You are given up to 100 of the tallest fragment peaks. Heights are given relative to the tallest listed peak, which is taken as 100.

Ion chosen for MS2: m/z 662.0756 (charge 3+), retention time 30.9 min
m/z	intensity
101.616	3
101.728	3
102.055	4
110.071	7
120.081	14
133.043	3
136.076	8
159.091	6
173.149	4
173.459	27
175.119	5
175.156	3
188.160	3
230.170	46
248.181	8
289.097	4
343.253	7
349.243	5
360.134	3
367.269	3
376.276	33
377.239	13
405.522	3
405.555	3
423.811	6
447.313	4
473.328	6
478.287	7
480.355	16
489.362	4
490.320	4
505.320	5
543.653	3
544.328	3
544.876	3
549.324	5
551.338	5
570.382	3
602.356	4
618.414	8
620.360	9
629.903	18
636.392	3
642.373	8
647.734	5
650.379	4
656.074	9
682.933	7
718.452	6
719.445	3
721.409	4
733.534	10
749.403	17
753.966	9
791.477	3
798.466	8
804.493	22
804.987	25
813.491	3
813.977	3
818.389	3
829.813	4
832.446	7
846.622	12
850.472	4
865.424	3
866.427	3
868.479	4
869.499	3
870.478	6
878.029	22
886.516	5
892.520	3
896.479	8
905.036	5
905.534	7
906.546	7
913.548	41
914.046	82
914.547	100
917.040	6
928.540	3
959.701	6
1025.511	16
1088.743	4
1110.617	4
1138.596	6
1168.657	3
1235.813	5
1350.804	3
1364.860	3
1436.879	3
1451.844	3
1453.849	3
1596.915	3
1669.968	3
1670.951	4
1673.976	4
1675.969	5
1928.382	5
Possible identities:
1. [TMT6plex]-FTAAEFEILK[TMT6plex]K[TMT6plex] (confidence 0.99)
Mods: a TMT 6/10/11-plex tag on the N-terminus, a TMT 6/10/11-plex tag on K10 and a TMT 6/10/11-plex tag on K11 | Intensity explained: 36% | Cleavages seen: 10 of 10 | From protein: Intraflagellar transport protein 52 homolog (IFT52, Q9Y366) | Residues: 65-75 | Taxon: Homo sapiens | Measured neutral mass: 1983.205 Da
Fragment annotation: 376.276 is y1, 733.534 is y2, 367.269 is y2²⁺, 846.622 is y3, 423.811 is y3²⁺, 959.701 is y4, 480.355 is y4²⁺, 1088.743 is y5, 544.876 is y5²⁺, 1235.813 is y6, 618.414 is y6²⁺, 1364.860 is y7, 682.933 is y7²⁺, 718.452 is y8²⁺, 753.966 is y9²⁺, 804.493 is y10²⁺, 377.239 is b1, 478.287 is b2, 549.324 is b3, 620.360 is b4, 749.403 is b5, 896.479 is b6, 1025.511 is b7, 1138.596 is b8, 602.356 is b4-H2O, 349.243 is a1, 721.409 is a5, 868.479 is a6, 656.074 is precursor-H2O³⁺, 102.055 is imm E, 120.081 is imm F, 230.170 is cleaved tag

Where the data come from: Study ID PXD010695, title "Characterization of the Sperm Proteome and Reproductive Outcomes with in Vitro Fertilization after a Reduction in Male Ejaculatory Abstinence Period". Biological source: Homo sapiens. Experimental condition: material: sperm from semen; clinical group: normal. Enzyme: trypsin. Run on Orbitrap Fusion, fragmented with HCD.